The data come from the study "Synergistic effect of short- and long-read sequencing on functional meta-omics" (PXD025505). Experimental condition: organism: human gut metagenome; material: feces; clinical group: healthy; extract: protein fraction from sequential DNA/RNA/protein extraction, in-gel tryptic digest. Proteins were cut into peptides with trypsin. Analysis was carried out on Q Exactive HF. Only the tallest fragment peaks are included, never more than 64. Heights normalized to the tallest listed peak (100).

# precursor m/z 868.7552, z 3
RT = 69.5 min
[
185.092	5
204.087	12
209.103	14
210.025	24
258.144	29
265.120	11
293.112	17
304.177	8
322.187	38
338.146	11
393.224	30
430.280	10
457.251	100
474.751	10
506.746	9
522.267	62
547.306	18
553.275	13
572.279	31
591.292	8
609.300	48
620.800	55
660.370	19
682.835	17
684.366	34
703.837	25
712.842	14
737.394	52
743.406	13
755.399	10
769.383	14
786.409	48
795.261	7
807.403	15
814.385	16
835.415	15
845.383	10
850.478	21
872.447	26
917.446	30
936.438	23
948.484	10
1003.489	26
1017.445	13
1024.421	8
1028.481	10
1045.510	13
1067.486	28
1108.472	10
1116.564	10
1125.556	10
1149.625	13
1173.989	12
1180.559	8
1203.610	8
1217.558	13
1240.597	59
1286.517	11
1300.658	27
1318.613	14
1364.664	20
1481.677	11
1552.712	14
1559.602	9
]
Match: YEIHRDPTLDPSLMEM(ox)TEAALR
Match confidence: almost certain, 99%
PTMs: oxidation on M16; Elemental formula: C111H178N30O38S2; Theoretical neutral mass: 2603.2360 Da; Mass error: +3.0 ppm; Matched intensity: 36%; Bonds covered: 11 of 21; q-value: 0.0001; Observed mass: 2603.244 Da; Order taken from the database: Y1-E2, I3-D6, P7-T8, P11-S12, T17-E18, A19-R22
Ions assigned: y4 (430.280), y6 (660.370), y7 (807.403), y8 (936.438), y9 (1067.486), y10 (1180.559), y12 (1364.664), y12++ (682.835), b2 (293.112), b6 (814.385), b8++ (506.746), b9 (1125.556), b10 (1240.597), b10++ (620.800), b12++ (712.842), b13++ (769.383), y7-CH4SO (743.406), y8-CH4SO (872.447), y9-CH4SO (1003.489), y10-CH4SO (1116.564), y11-CH4SO (1203.610), y12-CH4SO (1300.658), b12-H2O++ (703.837), a2 (265.120)